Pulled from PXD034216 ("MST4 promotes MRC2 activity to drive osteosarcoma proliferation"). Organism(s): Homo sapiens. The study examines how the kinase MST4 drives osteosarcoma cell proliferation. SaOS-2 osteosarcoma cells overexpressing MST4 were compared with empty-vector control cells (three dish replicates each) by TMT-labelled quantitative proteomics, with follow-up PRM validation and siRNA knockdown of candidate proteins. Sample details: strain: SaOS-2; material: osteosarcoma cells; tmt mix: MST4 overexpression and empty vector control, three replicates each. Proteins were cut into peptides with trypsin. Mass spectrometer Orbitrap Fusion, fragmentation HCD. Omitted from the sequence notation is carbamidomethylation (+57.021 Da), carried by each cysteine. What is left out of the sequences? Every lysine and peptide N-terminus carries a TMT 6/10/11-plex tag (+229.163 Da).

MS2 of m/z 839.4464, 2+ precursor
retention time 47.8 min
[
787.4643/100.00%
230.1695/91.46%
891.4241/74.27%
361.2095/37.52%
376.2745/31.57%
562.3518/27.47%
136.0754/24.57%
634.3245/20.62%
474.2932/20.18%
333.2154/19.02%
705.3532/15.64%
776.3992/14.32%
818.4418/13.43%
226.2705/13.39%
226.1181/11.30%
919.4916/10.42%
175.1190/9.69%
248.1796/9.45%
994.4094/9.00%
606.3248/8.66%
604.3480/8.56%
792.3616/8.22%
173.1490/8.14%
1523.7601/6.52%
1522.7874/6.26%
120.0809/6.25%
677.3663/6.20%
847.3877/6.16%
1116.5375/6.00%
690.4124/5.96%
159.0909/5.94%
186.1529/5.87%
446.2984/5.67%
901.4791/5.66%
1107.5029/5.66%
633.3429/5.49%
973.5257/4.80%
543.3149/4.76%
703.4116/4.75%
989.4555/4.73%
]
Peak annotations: Imm-W (159.0909) | int. PQ (226.1181) | tag ion (230.1695) | a1 (333.2154) | b1 (361.2095) | y1 (376.2745) | a2 (446.2984) | b2 (474.2932) | y2 (562.3518) | a3 (606.3248) | b3 (634.3245) | a4 (677.3663) | y3 (690.4124) | b4 (705.3532) | b5 (776.3992) | y4 (787.4643) | b6 (891.4241) | y6 (973.5257) | b8 (1116.5375)
Peptide candidates:
#1 MLCAADPQWK, probability 0.99
Modifications: only the fixed ones | Elemental formula: C69[13C]8H122N16[15N]2O19S2 | Precursor error: -0.1 ppm | Backbone bonds with an ion: 9 of 9 | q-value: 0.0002 | Protein: Urokinase-type plasminogen activator (PLAU, P00749) | Measured neutral mass: 1676.878 Da | Stretches of unproven order: none